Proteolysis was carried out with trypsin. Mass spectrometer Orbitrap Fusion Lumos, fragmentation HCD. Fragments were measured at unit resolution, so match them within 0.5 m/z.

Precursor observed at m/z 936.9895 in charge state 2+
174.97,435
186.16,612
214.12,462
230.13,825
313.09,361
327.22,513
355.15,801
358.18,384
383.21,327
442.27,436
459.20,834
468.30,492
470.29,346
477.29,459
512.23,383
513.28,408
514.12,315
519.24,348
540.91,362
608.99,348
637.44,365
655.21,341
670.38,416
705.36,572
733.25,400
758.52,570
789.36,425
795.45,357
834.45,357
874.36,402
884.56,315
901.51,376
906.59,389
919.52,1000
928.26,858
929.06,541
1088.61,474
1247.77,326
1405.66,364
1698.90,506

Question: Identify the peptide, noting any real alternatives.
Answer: NVLDALDAGAVEFVTKPN
P(correct): 99%

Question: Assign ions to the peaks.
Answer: 186.16 -> a2, 214.12 -> b2, 230.13 -> y2, 327.22 -> b3, 358.18 -> y3, 442.27 -> b4, 459.20 -> y4, 513.28 -> b5, 705.36 -> y6, 795.45 -> b8-NH3, 834.45 -> y7, 928.26 -> prec-H2O²⁺, 1247.77 -> y12

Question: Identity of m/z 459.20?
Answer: mz=459.20; ion=y4; description=the last 4 residues (TKPN), charge 1+

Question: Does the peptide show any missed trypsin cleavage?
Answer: No missed sites.